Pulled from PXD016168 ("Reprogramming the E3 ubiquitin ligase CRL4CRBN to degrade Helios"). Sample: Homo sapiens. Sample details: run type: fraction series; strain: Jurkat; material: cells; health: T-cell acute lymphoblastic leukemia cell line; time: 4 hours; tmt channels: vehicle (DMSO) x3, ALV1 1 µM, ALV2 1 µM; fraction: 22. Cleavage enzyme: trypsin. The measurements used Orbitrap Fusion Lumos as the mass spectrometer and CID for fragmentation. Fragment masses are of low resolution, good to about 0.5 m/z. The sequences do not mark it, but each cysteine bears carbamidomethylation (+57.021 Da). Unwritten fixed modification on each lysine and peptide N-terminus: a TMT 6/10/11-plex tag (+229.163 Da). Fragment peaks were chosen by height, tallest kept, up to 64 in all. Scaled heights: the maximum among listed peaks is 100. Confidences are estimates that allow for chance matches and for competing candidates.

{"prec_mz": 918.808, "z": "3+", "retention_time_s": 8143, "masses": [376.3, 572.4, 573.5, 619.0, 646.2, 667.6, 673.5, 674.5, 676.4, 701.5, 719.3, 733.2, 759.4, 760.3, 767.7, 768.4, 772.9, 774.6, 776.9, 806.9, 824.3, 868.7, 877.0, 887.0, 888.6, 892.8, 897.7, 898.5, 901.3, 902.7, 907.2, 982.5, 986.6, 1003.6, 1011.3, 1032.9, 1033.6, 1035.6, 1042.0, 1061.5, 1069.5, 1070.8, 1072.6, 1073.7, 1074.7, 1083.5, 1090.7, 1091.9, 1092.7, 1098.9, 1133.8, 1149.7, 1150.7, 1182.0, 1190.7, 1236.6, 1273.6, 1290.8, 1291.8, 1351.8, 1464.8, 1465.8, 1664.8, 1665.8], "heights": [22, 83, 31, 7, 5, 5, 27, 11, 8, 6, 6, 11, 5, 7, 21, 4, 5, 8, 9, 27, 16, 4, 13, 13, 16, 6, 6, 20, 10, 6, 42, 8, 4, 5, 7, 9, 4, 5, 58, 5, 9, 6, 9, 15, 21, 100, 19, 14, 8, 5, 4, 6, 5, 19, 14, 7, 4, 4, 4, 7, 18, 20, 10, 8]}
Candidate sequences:
  EVATEEFNSDISLSDNTTPVK (firm, 99%)
Modified residues: only the fixed ones
Matched intensity: 48%
Cleavages seen: 13 of 20
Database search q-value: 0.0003
Source protein: Telomere-associated protein RIF1 (RIF1, Q5UIP0)
Location: 1963-1983
Measured neutral mass: 2753.402 Da
Order not shown by the fragments: E1-E5, E6-F7, S12-L13, P19-V20
Annotated peaks: 376.3: y1, 572.4: y3, 573.5: y3 13C, 673.5: y4, 674.5: y4 13C, 676.4: b10(2+), 733.2: b11(2+), 759.4: b5, 767.7: b12-18(2+), 774.6: y5, 888.6: y6, 986.6: y7-17, 1003.6: y7, 1035.6: b7, 1042.0: b17(2+), 1072.6: y8-18, 1090.7: y8, 1149.7: b8, 1150.7: b8 13C, 1236.6: b9, 1290.8: y10, 1291.8: y10 13C, 1351.8: b10, 1464.8: b11, 1465.8: b11 13C, 1664.8: b13, 1665.8: b13 13C